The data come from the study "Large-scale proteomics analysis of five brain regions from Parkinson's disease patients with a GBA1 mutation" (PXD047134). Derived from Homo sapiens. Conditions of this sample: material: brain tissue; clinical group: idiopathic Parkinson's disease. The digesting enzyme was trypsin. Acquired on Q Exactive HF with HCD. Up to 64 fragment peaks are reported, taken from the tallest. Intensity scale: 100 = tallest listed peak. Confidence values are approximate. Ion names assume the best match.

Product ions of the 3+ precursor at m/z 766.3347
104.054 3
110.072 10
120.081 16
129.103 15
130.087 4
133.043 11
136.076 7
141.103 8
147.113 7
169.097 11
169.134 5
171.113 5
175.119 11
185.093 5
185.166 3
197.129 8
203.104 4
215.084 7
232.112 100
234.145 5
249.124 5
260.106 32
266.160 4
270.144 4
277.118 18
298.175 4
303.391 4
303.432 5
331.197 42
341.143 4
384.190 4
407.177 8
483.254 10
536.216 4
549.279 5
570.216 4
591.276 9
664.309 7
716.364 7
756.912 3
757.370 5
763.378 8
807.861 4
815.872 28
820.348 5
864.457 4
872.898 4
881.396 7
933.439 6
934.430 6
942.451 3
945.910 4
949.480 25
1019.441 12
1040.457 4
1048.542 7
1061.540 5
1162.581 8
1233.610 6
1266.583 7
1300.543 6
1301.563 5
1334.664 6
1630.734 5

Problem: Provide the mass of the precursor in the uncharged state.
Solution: The calculation (m/z − 1.00728) × 3 returns 2295.982 Da.

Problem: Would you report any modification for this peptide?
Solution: Affirmative: carbamidomethylation on C1.

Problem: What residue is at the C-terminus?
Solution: Lysine, K.

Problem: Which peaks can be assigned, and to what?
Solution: 147.113 (y1 +K) | 234.145 (y2 +S) | 331.197 (y3 +P) | 591.276 (y5 +ME) | 820.348 (y7 +ND) | 933.439 (y8 +L) | 1061.540 (y9 +K) | 1630.734 (y14) | 815.872 (y14(2+)) | 881.396 (y15(2+) +M) | 945.910 (y16(2+) +E) | 1019.441 (y17(2+) +F) | 260.106 (b2 +C(+57.02)V) | 407.177 (b3 +F) | 536.216 (b4 +E) | 129.103 (y1-H2O) | 130.087 (y1-NH3) | 133.043 (a1) | 232.112 (a2) | 185.093 (int. PS) | 249.124 (int. FE-CO) | 277.118 (int. FE) | 341.143 (int. PNE) | 570.216 (int. PNEND) | 104.054 (Imm-M) | 120.081 (Imm-F)

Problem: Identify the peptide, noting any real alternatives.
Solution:
#1 C(+57.02)VFEMPNENDKLNDMEPSK: secure, 99%
Likely co-fragmented peptide: VPTANVSVVDLTC(+57.02)R/2 at m/z 765.90, with 175.119 (y1) | 197.129 (b2) | 298.175 (b3) | 483.254 (b5) | 549.279 (y4) | 664.309 (y5) | 763.378 (y6) | 949.480 (y8) | 1048.542 (y9) | 1162.581 (y10) | 1334.664 (y12)